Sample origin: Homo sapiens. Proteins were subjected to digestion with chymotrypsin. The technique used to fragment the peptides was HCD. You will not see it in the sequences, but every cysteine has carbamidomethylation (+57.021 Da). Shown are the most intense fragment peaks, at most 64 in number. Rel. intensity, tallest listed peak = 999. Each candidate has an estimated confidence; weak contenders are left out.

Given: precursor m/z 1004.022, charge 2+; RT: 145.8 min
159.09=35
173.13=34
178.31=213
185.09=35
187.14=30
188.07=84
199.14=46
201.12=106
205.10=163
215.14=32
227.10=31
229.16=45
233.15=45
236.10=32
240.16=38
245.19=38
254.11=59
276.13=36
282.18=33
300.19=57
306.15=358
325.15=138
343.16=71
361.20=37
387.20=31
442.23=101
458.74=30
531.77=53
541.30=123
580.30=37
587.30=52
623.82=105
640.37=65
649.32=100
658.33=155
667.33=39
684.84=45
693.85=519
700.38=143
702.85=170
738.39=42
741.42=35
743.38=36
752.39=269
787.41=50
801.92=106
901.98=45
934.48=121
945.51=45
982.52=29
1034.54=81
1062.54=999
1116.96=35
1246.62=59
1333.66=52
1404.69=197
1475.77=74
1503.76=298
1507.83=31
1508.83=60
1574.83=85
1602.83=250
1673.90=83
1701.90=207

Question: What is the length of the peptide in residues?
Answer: Peptide length = 18 residues.

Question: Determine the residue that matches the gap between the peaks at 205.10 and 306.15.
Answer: The distance between the peaks is 101.05, which fits the residue mass of threonine (T), 101.05.

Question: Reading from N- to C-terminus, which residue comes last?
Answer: It is tryptophan (W).

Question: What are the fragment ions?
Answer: y1 (205.10), y2 (306.15), y9 (945.51), b3 (361.20), b5 (587.30), b6 (700.38), b7 (787.41), b8 (934.48), b9 (1062.54), b9++ (531.77), b10++ (580.30), b11 (1246.62), b11++ (623.82), b12 (1333.66), b12++ (667.33), b13 (1404.69), b13++ (702.85), b14 (1503.76), b14++ (752.39), b15 (1602.83), b15++ (801.92), b16 (1701.90), b17++ (901.98), y3-H2O (387.20), b12-H2O++ (658.33), b13-H2O++ (693.85), b14-H2O++ (743.38), a9 (1034.54), a14 (1475.77), a15 (1574.83), a16 (1673.90), int IS-CO (173.13), int PS (185.09), int VV (199.14), int IS (201.12), int PE (227.10), int FQ (276.13), int VVT-H2O (282.18), int VVT (300.19), int PSSA (343.16), int PSSAV (442.23), int PSSAVV (541.30), immonium W (159.09)

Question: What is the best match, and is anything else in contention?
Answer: RGFPEISFQPSSAVVVTW
Reliability: 99%
Competing matches: none